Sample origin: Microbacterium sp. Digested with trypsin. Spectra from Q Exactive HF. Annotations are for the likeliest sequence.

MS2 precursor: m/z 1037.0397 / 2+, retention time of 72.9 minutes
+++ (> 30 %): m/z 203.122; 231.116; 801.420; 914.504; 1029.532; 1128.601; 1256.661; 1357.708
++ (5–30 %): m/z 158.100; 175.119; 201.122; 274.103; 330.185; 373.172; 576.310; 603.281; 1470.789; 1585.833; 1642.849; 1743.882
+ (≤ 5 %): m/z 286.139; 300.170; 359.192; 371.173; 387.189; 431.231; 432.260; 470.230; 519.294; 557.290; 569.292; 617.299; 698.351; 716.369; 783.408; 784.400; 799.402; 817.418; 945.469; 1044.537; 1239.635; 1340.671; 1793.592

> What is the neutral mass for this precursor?
2072.065 Da [(m/z − 1.00728) × 2].

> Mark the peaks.
175.119: y1+, 432.260: y4+, 519.294: y5+, 576.310: y6+, 801.420: y8+, 914.504: y9+, 1029.532: y10+, 1128.601: y11+, 1256.661: y12+, 1357.708: y13+, 1470.789: y14+, 1585.833: y15+, 1642.849: y16+, 1743.882: y17+, 231.116: b2+, 330.185: b3+, 431.231: b4+, 603.281: b6+, 716.369: b7+, 817.418: b8+, 945.469: b9+, 1044.537: b10+, 783.408: y8-H2O+, 784.400: y8-NH3+, 1239.635: y12-NH3+, 1340.671: y13-NH3+, 698.351: b7-H2O+, 799.402: b8-H2O+, 203.122: a2+, 201.122: int(VT), 274.103: int(TGD), 286.139: int(GDI), 373.172: int(VTGD), 387.189: int(TGDI)

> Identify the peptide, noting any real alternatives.
MVVTGDITQVDLPQGSSGLR 99%

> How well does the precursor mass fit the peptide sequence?
theoretical_mz=1037.0359; error=+3.7 ppm.

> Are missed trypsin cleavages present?
Zero missed sites.